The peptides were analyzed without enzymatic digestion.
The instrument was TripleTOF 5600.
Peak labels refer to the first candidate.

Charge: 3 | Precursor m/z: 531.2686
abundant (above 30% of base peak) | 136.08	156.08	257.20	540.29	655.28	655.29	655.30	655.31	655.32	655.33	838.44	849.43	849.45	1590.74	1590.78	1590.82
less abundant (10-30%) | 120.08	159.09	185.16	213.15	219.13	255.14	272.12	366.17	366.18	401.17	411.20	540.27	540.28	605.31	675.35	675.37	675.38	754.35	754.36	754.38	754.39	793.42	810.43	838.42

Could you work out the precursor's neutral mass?
The neutral mass is 1590.784 Da, from (m/z − 1.00728) × 3.

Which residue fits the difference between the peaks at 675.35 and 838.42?
The residue matching the gap of 163.07 is tyrosine (Y), residue mass 163.06.

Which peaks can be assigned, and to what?
156.08: y1 | 255.14: y2 | 540.28: y5 | 655.30: y6 | 754.38: y7 | 675.35: b5 | 838.42: b6 | 366.17: y3-H2O | 411.20: b6-NH3²⁺ | 810.43: a6 | 272.12: int(VDG) | 401.17: int(DGVE) | 120.08: immonium F | 159.09: immonium W

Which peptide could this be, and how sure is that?
1. VKFNWYVDGVEVH 0.99

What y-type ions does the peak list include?
y1, y2, y5, y6 and y7.

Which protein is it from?
Immunoglobulin gamma-1 heavy chain (P0DOX5), residues 275 to 287; it is shared, with other genes numbering 1.

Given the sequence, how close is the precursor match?
Expected m/z 531.2683; deviation +0.6 ppm.

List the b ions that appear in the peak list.
b5 and b6.